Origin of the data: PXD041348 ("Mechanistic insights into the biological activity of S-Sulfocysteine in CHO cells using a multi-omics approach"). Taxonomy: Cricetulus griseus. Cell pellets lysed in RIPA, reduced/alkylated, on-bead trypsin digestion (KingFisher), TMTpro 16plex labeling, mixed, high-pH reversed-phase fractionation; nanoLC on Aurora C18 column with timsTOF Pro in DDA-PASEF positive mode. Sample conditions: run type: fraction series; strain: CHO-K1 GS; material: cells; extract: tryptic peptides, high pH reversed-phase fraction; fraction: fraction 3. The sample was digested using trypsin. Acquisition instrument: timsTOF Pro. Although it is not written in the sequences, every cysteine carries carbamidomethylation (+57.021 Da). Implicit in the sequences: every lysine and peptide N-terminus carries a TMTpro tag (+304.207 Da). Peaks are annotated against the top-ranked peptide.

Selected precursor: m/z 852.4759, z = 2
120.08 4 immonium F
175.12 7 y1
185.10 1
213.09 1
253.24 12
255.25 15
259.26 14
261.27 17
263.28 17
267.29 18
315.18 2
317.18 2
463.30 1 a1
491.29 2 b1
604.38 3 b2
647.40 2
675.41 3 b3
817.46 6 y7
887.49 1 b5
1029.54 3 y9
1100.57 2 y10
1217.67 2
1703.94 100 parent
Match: WLAPDGLIFPDR - 90%
Formula: C75[13C]7H123N17[15N]2O20
Monoisotopic mass: 1702.9367 Da
Intensity explained: 56%
Bonds covered: 5 of 11
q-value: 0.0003
Source protein: type I protein arginine methyltransferase (Prmt1, A0A8C2MIT8)
Taxon: Cricetulus griseus
Order taken from the database: P4-D5, G6-D11